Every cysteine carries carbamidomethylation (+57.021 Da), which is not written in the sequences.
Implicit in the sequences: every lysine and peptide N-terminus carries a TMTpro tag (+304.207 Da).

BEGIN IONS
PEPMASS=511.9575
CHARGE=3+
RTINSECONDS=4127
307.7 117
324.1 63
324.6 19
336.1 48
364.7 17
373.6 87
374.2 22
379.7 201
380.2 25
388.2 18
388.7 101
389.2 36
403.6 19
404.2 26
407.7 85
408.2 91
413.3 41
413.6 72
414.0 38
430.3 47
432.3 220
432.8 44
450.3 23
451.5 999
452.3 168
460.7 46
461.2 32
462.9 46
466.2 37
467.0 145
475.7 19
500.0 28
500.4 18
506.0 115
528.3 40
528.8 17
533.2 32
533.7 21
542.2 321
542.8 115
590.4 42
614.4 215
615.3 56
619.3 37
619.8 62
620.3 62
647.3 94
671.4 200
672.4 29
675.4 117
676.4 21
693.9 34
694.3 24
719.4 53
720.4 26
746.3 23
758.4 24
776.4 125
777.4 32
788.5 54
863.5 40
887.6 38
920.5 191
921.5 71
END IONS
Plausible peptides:
1. VDAWSGYK - 0.99
Share of listed intensity explained: 59%
Peak labels:
* 451.5 = y1
* 542.2 = b7(2+)
* 432.3 = b5(2+)
* 614.4 = y2
* 379.7 = y4(2+) or b4-H2O(2+)
* 671.4 = y3
* 920.5 = b6
* 776.4 = b4
* 307.7 = y2(2+)
* 506.0 = precursor-H2O(3+)
* 388.7 = b4(2+)
* 921.5 = b6 M+1
* 615.3 = y2 M+1
* 460.7 = b6(2+)
* 590.4 = b3
* 863.5 = b5
* 777.4 = b4 M+1
* 672.4 = y3 M+1
* 404.2 = b1

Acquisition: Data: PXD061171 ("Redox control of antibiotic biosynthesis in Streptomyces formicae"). Source organism: Streptomyces formicae. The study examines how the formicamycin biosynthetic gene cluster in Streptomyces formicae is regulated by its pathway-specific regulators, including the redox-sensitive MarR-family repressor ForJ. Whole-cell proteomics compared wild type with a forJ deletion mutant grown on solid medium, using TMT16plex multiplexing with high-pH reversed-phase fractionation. The sample: material: whole-cell biomass; medium: SFM agar; time: 5 days growth. Proteolysis: trypsin. The fragmentation method was CID, and the measurements were made on Orbitrap Eclipse. The fragment scans are low resolution (about ±0.5 m/z).